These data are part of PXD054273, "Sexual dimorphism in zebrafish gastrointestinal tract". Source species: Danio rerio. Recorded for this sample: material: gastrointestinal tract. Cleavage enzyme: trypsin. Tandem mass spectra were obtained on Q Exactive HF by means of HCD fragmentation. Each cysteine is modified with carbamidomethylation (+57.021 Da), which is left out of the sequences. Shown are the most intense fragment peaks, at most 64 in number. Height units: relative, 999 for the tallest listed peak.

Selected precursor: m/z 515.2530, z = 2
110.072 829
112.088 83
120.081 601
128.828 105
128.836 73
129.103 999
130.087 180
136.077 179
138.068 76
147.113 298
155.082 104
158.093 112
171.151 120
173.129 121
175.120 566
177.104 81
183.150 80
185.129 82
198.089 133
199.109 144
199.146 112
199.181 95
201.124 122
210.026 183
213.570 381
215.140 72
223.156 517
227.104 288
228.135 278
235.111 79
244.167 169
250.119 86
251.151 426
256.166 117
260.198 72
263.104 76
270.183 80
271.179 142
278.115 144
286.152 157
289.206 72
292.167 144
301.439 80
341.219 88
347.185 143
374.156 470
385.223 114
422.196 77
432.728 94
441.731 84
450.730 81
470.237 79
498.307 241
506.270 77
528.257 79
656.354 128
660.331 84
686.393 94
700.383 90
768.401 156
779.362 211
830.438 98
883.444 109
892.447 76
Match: HLNYKPEE [95%]
Elemental formula: C46H68N12O15
Calculated monoisotopic mass: 1028.4927 Da
Bonds covered: 5 of 7
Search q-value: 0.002
Termini: one end was not made by the enzyme
Residues the ladder does not order: N3-Y4, P6-E7
Labelled peaks:
| m/z | ion |
|---|---|
| 110.072 | imm H |
| 136.077 | imm Y |
| 223.156 | a2+ |
| 251.151 | b2+ |
| 347.185 | b3-H2O+ |
| 374.156 | y3+ |
| 432.728 | b7-H2O++ |
| 441.731 | b7++ |
| 528.257 | b4+ |
| 656.354 | b5+ |
| 779.362 | y6+ |
| 892.447 | y7+ |